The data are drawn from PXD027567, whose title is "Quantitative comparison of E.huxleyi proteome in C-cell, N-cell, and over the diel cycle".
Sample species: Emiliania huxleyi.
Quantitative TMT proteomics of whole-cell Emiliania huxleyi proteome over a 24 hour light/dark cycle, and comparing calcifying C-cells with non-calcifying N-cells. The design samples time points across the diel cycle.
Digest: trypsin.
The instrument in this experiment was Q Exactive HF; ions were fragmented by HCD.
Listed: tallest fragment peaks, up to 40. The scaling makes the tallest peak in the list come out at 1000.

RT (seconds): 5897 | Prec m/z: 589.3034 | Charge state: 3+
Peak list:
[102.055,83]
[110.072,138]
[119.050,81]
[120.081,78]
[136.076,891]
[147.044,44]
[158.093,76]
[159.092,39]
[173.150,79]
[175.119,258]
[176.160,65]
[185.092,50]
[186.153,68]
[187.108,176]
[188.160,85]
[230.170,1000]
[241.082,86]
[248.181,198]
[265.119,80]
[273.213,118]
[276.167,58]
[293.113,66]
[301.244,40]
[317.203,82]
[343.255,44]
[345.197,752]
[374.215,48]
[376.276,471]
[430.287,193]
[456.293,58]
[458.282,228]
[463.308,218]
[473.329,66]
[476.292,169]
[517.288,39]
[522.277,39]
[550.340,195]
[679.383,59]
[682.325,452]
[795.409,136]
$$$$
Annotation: y1 at 376.276; y2 at 463.308; y3 at 550.340; y4 at 679.383; b1 at 317.203; b4 at 682.325; b5 at 795.409; imm(E) at 102.055; imm(Y) at 136.076; cleaved tag at 230.170
Putative peptide: [+229.1629]-SYSDIYEESSK[+229.1629]
Conf.: very high
Error: +3.4 ppm | Share of listed intensity explained: 50% | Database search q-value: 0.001 | Neutral mass: 1764.888 Da | Stretches of unproven order: Y2-D4, Y6-E7